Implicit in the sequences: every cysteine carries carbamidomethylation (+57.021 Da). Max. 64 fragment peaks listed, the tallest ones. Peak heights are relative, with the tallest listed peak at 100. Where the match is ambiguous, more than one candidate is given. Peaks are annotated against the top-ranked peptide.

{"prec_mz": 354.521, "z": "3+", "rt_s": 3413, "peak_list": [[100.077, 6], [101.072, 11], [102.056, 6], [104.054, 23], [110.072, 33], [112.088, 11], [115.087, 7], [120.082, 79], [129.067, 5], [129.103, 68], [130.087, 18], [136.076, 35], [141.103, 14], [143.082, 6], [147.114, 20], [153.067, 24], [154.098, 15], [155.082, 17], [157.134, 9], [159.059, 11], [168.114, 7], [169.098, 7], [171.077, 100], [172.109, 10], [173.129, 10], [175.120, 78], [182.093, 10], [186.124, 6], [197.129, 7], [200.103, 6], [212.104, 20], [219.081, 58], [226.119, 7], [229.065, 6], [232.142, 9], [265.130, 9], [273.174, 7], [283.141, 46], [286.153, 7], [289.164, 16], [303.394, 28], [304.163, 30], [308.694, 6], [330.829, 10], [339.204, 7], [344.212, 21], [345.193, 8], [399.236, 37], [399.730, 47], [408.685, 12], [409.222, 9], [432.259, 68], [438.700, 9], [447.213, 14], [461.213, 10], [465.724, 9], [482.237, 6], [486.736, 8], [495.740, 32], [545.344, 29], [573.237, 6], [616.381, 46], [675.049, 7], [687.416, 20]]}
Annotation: {"y1 +R": 175.120, "y2 +E": 304.163, "y3 +K": 432.259, "y4 +I": 545.344, "y4++": 273.174, "y5 +A": 616.381, "y5++": 308.694, "y6 +A": 687.416, "y6++": 344.212, "y2-H2O": 286.153, "y7-H2O++": 399.236, "y7-NH3++": 399.730, "b2-H2O": 229.065, "a2": 219.081, "imm(Q)": 101.072, "imm(E)": 102.056, "imm(M)": 104.054, "imm(R-NH3)": 112.088}
Match: DMQAAIKER
Estimated confidence: 99%
Chemical formula: C43H76N14O15S; Monoisotopic mass: 1060.5335 Da; Bond coverage: 6 of 8; Organism: Drosophila melanogaster; Observed mass: 1060.541 Da; Order not fixed by the main ion series: D1-Q3

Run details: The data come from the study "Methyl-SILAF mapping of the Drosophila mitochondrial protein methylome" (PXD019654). Organism: Drosophila melanogaster. Cleaved with trypsin. Fragmentation type: HCD.